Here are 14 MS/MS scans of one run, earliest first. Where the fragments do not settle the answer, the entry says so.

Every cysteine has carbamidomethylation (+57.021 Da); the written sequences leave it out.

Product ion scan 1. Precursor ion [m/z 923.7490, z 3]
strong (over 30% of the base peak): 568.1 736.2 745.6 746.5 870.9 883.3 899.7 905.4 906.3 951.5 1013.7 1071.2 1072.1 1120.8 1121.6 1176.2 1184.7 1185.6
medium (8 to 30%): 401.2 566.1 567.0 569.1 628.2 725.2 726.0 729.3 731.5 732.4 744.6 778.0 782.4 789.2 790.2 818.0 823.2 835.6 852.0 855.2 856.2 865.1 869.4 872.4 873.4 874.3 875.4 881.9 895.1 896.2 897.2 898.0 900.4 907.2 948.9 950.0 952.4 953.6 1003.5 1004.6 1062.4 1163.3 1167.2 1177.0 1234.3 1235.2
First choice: SDVVQVDEVGYDNCDKESAISSHSK with an M+1 precursor (fairly high, 90%)
Mods: only the fixed ones
Formula: C113H178N32O47S
Calculated mass: 2767.2243 Da
Matched intensity: 35%
Bond coverage: 11 of 24
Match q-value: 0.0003
Peak labels: b4 (401.2) | b6 (628.2) | y7 (729.3) | y14(2+) (789.2) | y22(3+) (823.2) | y23(3+) (856.2) | y15(2+) (870.9) | b8 (872.4) | b8+i (873.4) | y16(2+) (899.7) | y17(2+) (948.9) | y18(2+) (1013.7) | y19(2+) (1071.2) | y20(2+) (1120.8) | y21(2+) (1184.7) | y22(2+) (1234.3)

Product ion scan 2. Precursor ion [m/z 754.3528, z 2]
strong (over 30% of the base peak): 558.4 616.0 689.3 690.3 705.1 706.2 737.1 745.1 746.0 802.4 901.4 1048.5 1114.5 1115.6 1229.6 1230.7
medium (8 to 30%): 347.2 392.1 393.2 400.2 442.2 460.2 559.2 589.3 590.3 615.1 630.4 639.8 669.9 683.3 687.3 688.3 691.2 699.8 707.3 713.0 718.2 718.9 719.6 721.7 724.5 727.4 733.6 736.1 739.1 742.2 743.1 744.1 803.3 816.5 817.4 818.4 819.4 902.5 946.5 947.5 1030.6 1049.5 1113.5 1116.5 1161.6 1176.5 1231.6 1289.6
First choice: DNTEFVN(+0.98)GAVIGDR (high, 99%)
Mods: deamidation on N7
Formula: C63H98N18O25
Calculated mass: 1506.6951 Da
Matched intensity: 31%
Bond coverage: 7 of 13
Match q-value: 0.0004
Peak labels: y3 (347.2) | y4 or b4 (460.2) | b5-H2O or y11(2+) (589.3) | y6 (630.4) | y12(2+) (639.8) | y7 (687.3) | b6-H2O (688.3) | b6-NH3 (689.3) | precursor-H2O(2+) (745.1) | y8 (802.4) | y9 (901.4) | y9+i (902.5) | y10 (1048.5) | y10+i (1049.5) | b11 (1161.6)

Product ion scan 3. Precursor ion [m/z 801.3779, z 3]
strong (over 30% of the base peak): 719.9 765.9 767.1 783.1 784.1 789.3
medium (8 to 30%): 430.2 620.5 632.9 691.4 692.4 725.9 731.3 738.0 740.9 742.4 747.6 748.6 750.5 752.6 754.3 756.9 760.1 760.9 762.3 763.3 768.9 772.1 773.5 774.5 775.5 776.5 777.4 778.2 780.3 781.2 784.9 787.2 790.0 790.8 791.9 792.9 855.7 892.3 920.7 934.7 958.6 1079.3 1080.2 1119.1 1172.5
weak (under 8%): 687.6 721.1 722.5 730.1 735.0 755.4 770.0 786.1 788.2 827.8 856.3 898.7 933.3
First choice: SGSELDGTSPFGYGLGNAASDVTAK with an M+1 precursor (medium, 75%); alternatively none of these (very low, 25%)
Peak labels: y7 (691.4) | y7+i (692.4) | b15(2+) (735.0) | y8 (762.3) | b16(2+) (763.3) | y16(2+) (784.1) | y17(2+) (827.8) | b18(2+) (856.3) | y10 (933.3)

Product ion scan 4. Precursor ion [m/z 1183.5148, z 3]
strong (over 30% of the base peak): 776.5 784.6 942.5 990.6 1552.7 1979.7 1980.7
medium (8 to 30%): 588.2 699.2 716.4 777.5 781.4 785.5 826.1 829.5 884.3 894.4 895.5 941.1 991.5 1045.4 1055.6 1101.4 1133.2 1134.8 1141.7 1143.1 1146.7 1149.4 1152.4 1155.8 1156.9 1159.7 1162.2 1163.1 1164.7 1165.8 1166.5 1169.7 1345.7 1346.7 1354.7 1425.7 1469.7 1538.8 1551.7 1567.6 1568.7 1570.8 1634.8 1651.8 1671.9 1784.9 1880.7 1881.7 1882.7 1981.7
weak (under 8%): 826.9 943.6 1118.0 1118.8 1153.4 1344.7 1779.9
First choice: LPAETGQDDDTGYDECIVPSDM(+15.99)NLITDQDFR with an M+2 precursor (fairly high, 85%); alternatively none of these (very low, 15%)
Mods: oxidation on M22
Formula: C147H224N38O60S2
Calculated mass: 3545.5086 Da
Matched intensity: 29%
Bond coverage: 7 of 30
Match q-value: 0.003
Peak labels: y6 (781.4) | y13(2+) (784.6) | b16(2+) (884.3) | y7 (894.4) | b17(2+) (941.1) | b18(2+) (990.6) | y24(2+) (1425.7) | y13 (1567.6) | y27(2+) (1568.7) | y15 (1779.9) | b17 (1880.7) | b17+i (1881.7) | b18 (1979.7) | b18+i (1980.7)

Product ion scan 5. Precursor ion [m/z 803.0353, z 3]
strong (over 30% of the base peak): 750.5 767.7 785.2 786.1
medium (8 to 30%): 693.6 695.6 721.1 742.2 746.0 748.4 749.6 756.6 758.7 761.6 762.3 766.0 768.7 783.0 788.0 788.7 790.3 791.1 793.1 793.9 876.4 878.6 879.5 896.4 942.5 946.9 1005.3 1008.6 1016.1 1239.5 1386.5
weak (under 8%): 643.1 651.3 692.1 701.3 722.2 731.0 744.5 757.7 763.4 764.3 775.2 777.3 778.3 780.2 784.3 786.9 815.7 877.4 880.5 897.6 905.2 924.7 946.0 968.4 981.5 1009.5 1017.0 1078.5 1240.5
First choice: DFLFGASTSAYQIEGAWNEDGK with an M+1 precursor (fairly high, 90%)
Mods: none
Formula: C108H152N26O37
Calculated mass: 2405.0812 Da
Matched intensity: 20%
Bond coverage: 7 of 21
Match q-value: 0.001
Peak labels: b6 (651.3) | b13(2+) (701.3) | y6 (748.4) | b14(2+) (766.0) | y14(2+) (784.3) | b15-H2O(2+) (785.2) | y8 (876.4) | y8+i (877.4) | y16(2+) (878.6) | y18(2+) (942.5) | y9 (1005.3) | y19(2+) (1016.1)

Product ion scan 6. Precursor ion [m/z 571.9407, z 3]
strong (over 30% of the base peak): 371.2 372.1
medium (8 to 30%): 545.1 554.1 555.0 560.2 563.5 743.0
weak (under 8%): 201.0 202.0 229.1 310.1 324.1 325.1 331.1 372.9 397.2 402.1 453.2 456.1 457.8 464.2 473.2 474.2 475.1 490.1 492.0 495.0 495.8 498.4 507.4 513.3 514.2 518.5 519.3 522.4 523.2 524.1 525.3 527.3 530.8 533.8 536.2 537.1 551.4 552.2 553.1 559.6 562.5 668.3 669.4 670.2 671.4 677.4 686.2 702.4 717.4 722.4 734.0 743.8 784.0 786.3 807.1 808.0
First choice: DLLNDVEQSM(+15.99)IEYK with an M+1 precursor (high, 99%)
Mods: oxidation on M10
Formula: C73H117N17O28S
Calculated mass: 1711.7975 Da
Matched intensity: 10%
Bond coverage: 2 of 13
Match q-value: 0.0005
Peak labels: b2 (229.1) | b5-NH3 (554.1) | y12(2+) (743.0) | y6 (786.3)

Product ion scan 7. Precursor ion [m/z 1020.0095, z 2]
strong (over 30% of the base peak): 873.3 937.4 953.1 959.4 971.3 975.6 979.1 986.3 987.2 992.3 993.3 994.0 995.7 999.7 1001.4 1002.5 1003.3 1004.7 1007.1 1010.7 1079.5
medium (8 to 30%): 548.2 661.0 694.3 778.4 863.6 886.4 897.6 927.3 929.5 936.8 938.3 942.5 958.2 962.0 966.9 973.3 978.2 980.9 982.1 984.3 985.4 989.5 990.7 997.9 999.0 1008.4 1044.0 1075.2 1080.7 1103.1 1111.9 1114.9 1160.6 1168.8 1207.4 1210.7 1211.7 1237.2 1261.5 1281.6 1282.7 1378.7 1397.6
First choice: LGETQDIAMAALYLASDAGK with an M+1 precursor (low, 55%); alternatively none of these (low, 45%)
Peak labels: y6 (548.2) | y9 (937.4) | b9-NH3 (942.5) | b9 (959.4) | y10 (1008.4) | precursor-H2O(2+) (1010.7) | y11 (1079.5) | y11+i (1080.7) | y12 (1210.7) | y13 (1281.6) | y13+i (1282.7)

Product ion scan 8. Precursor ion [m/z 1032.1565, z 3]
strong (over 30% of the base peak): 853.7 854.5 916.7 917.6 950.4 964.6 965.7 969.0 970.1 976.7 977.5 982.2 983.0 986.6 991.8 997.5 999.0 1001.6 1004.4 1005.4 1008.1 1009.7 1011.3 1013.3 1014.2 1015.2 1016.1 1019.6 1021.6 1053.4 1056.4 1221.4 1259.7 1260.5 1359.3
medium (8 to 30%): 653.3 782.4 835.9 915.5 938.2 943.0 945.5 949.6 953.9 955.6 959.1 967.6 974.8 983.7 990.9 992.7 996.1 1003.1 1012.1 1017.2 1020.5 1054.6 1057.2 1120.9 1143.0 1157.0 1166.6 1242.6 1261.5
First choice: KIEDTIDGAITWLDNNQLAEAEEFDDK with an M+1 precursor (fairly high, 90%)
Mods: none
Formula: C134H205N33O51
Calculated mass: 3092.4462 Da
Matched intensity: 23%
Bond coverage: 9 of 26
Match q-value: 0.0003
Peak labels: y5 (653.3) | y6 (782.4) | b17-H2O(2+) (955.6) | b17(2+) (964.6) | y16(2+) (969.0) | y8 (982.2) | y17(2+) (1019.6) | y9 (1053.4) | y9+i (1054.6) | b10 or b19(2+) (1056.4) | b20(2+) (1120.9) | b21(2+) (1157.0) | y10 (1166.6) | b22(2+) (1221.4) | b24(2+) (1359.3)

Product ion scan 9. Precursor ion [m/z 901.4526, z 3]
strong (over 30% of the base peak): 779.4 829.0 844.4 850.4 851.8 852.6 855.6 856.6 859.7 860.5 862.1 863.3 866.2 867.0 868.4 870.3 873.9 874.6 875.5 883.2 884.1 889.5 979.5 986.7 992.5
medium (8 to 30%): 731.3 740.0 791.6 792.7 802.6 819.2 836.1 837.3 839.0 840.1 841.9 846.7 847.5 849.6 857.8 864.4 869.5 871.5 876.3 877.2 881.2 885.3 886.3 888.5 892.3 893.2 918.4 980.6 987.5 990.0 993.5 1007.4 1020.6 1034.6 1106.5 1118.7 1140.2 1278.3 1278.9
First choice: LDDCILYVENNPLYAESAVYLVK with an M+1 precursor (low, 40%); alternatively none of these (low, 60%)
Peak labels: y7 (779.4) | y15(2+) (855.6) | b14(2+) (862.1) | y9 (979.5) | y17(2+) (986.7) | b8 (992.5) | b8+i (993.5) | b22(2+) (1278.3)

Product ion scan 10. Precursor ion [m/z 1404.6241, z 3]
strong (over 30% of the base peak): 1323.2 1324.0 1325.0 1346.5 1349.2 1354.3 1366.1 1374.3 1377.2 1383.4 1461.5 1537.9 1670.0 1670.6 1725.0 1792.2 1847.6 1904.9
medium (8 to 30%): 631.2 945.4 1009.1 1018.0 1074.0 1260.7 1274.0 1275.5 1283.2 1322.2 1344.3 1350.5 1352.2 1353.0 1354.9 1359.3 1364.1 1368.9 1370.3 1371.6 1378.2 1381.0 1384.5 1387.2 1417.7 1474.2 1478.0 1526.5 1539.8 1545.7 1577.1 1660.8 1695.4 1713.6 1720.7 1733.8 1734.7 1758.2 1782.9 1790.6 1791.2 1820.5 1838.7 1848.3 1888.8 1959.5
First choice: no reliable match

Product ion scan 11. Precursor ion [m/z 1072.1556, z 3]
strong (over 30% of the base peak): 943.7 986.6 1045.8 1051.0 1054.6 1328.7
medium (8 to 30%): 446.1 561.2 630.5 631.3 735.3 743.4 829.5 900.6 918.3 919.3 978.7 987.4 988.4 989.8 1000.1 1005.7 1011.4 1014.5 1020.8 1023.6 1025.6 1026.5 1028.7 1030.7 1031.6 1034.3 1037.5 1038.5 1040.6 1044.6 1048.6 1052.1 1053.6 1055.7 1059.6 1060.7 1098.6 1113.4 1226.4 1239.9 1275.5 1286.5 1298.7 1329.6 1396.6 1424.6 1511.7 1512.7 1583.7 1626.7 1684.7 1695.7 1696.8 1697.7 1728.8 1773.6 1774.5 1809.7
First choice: EVEDSELADVAAVSAGNNYEIGNMIADAMSK with an M+1 precursor (low, 60%); alternatively none of these (low, 40%)
Peak labels: y7 (735.3) | b17(2+) (829.5) | y18(2+) (943.7) | b20-H2O(2+) (1023.6) | y20(2+) (1028.7) | y10 (1037.5) | y22(2+) (1113.4) | b13 (1328.7) | b13+i (1329.6)

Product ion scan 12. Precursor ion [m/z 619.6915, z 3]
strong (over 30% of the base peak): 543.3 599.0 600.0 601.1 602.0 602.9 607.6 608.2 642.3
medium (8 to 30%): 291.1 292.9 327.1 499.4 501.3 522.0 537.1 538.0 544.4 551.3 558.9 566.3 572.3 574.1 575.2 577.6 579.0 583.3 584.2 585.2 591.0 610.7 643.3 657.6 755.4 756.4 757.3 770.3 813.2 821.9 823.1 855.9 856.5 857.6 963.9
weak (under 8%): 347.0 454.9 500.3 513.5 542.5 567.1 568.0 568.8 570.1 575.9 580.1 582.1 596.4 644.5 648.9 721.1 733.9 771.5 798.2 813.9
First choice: NVLATLSAVMTIVPELGK with an M+1 precursor (high, 99%)
Mods: none
Formula: C83H146N20O25S
Calculated mass: 1855.0489 Da
Matched intensity: 32%
Bond coverage: 7 of 17
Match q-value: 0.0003
Peak labels: b3 (327.1) | b5 (499.4) | y5 (543.3) | y5+i (544.4) | b11(2+) (551.3) | b12-H2O(2+) (599.0) | b12(2+) (607.6) | y6 (642.3) | y6+i (643.3) | b13(2+) (657.6) | y7 (755.4) | b8 or b15(2+) (770.3) | y16(2+) (821.9) | y8 (856.5)

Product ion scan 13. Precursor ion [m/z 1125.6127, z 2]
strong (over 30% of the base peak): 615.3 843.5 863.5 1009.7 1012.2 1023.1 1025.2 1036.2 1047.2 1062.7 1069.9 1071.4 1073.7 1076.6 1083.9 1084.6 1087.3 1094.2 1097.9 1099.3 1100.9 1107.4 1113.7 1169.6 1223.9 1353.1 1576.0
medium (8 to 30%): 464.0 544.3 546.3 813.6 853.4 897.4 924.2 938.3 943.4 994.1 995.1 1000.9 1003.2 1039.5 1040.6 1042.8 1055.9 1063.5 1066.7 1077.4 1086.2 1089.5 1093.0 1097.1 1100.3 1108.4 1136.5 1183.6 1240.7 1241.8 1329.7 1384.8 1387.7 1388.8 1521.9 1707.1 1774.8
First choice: LITTDGNFFANLVVEAVQAVK with an M+1 precursor (fairly high, 90%)
Mods: none
Formula: C103H165N25O31
Calculated mass: 2248.2103 Da
Matched intensity: 15%
Bond coverage: 7 of 20
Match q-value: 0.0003
Peak labels: y5 or b5 (544.3) | y6 (615.3) | y8 (843.5) | y16(2+) (853.4) | y19(2+) (1012.2) | b10-NH3 (1063.5) | y11 (1169.6) | y12 (1240.7) | y13 (1387.7)

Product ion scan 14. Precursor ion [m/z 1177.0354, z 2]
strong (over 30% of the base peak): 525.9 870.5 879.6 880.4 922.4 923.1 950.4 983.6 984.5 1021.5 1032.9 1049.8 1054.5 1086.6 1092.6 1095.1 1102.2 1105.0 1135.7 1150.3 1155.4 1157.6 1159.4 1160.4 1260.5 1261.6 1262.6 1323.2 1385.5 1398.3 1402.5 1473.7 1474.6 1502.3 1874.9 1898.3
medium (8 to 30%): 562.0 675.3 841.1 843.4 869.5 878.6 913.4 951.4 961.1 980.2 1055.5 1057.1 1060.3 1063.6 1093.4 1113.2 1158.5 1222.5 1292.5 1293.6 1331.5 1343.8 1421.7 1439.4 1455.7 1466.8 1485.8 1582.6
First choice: DYADLTAYFAEAAAGFLNDADK with an M+1 precursor (fairly high, 90%)
Mods: none
Formula: C106H150N24O37
Calculated mass: 2351.0594 Da
Matched intensity: 25%
Bond coverage: 8 of 21
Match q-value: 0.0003
Peak labels: y5 (562.0) | y6 (675.3) | y8 (879.6) | b8 (913.4) | y9 (950.4) | y9+i (951.4) | y10 (1021.5) | b9 (1060.3) | y11 (1092.6) | b11 (1260.5) | y13 (1292.5) | b12 (1331.5) | b13 (1402.5) | y14-H2O (1421.7) | y14 (1439.4) | b14-H2O (1455.7) | b14 (1473.7) | b14+i (1474.6)

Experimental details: Proteolytic enzyme: trypsin. MS/MS fragmentation: CID. Fragment masses are of low resolution, good to about 0.5 m/z.